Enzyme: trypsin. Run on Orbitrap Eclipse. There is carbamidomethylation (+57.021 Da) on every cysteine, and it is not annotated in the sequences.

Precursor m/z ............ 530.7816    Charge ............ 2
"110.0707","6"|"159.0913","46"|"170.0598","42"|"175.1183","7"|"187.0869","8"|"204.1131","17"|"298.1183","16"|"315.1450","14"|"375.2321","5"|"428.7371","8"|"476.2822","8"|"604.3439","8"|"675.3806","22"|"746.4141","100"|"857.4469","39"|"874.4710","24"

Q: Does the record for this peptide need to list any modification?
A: Nope.

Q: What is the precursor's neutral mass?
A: (m/z − 1.00728) × 2 = 1059.549 Da.

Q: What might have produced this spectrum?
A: WQAAQTLSR - confident, 99%

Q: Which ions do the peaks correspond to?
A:
y1: 175.1183
y3: 375.2321
y4: 476.2822
y5: 604.3439
y6: 675.3806
y7: 746.4141
y8: 874.4710
b2: 315.1450
y8-NH3: 857.4469
y8-H2O²⁺: 428.7371
b2-NH3: 298.1183
imm W: 159.0913

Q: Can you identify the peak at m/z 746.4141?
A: m/z 746.4141, ion y7, the last 7 residues (AAQTLSR), charge 1+.

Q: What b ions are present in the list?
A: b2.

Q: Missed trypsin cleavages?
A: No missed cleavages.

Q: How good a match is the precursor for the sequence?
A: Error +2.4 ppm vs. calculated m/z 530.7803.